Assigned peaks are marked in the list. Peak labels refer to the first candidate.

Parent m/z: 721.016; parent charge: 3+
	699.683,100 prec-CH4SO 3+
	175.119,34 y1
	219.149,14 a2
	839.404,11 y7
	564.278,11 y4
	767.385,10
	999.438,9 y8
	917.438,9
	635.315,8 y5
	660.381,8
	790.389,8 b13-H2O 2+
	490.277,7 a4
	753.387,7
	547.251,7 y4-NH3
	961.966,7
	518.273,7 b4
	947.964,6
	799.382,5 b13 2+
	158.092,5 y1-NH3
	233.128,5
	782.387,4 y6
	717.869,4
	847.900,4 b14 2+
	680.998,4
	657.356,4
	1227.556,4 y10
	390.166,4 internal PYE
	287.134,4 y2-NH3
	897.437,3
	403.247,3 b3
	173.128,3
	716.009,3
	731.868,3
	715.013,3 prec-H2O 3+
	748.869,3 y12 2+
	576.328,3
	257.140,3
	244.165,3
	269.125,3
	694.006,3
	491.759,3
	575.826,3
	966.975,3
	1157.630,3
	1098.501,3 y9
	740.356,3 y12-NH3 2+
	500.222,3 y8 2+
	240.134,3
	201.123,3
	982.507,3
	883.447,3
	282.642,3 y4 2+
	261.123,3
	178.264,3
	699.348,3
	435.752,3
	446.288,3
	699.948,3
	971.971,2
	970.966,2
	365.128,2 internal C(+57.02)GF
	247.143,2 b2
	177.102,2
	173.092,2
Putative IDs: {"FVRDM(+15.99)IREVC(+57.02)GFAPYER": "99%"}
Modified residues: oxidation on M5 and carbamidomethylation on C10
Elemental formula: C95H145N27O27S2
Backbone bonds with an ion: 13 of 16
Source protein: Large ribosomal subunit protein eL36 (RPL36, Q9Y3U8)
Residues: 39-55
Protein's organism: Homo sapiens

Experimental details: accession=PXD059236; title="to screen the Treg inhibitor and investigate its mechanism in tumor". Biological source: Homo sapiens. Sample details: strain: HEK293T expressing RUNX1-Clu-Myc; genotype: overexpression of RUNX1-Clu-Myc; treatment: MG132 then Lanatoside C; dose: MG132 5 µM; time: MG132 1 h, then Lanatoside C 6 h. enzyme=trypsin. How were the spectra acquired? On Orbitrap Fusion Lumos, using HCD.